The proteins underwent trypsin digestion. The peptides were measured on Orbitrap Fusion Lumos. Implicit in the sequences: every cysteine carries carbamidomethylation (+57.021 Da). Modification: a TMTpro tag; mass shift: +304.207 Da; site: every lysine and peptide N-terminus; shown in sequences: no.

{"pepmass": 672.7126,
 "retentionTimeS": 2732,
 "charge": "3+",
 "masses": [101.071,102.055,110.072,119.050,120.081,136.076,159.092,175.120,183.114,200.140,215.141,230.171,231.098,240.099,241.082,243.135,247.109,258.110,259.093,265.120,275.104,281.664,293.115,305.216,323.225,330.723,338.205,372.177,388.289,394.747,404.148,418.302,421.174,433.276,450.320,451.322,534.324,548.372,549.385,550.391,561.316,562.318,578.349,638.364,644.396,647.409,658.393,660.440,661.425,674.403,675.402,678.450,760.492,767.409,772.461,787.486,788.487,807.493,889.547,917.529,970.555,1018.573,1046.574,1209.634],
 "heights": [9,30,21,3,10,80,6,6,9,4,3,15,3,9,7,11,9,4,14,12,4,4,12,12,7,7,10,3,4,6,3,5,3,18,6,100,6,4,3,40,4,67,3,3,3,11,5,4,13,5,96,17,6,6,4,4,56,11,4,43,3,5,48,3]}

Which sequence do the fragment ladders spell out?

Precursor record: m/z 672.7126 | charge 3+ | neutral mass 2015.116 Da.

The y-ion series, read from the C-terminus, with a start of 19.018 (water plus a proton):
y1 451.322: +432.304 = K(+304.21)
y2 550.391: +99.069 = V
y3 678.450: +128.059 = Q
y4 807.493: +129.043 = E
y5 970.555: +163.062 = Y
Delta (MH+ - last y): 1045.57 = a gap of unknown composition

b series | from N-terminus | start H+ (1.007):
b1 433.276: +432.269 = Q with the terminal +304.21
b2 562.318: +129.042 = E
b3 675.402: +113.084 = L/I
b4 788.487: +113.085 = L/I
b5 917.529: +129.042 = E
b6 1046.574: +129.045 = E
b7 1209.634: +163.060 = Y

So the match is QELLEEYEQVK, and its mass works out to 2015.107 Da. The masses do not tell L from I, so that choice is not read from the ladders.

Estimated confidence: 99%
Identified fragments: [(451.322, "y1"), (675.402, "b3"), (136.076, "imm(Y)"), (562.318, "b2"), (788.487, "b4"), (1046.574, "b6"), (917.529, "b5"), (550.391, "y2"), (102.055, "imm(E)"), (433.276, "b1"), (678.450, "y3"), (259.093, "int. EE"), (661.425, "y3-17"), (293.115, "int. EY"), (265.120, "int. EY-28"), (305.216, "cleaved tag"), (243.135, "int. EL"), (647.409, "a3"), (807.493, "y4"), (101.071, "imm(Q)"), (240.099, "int. EQ-18"), (241.082, "int. EE-18"), (534.324, "a2"), (760.492, "a4"), (1018.573, "a6"), (660.440, "y3-18"), (258.110, "int. EQ"), (275.104, "int. EY-18"), (970.555, "y5"), (1209.634, "b7"), (231.098, "int. EE-28"), (215.141, "int. EL-28"), (421.174, "int. YEQ"), (372.177, "int. LEE")]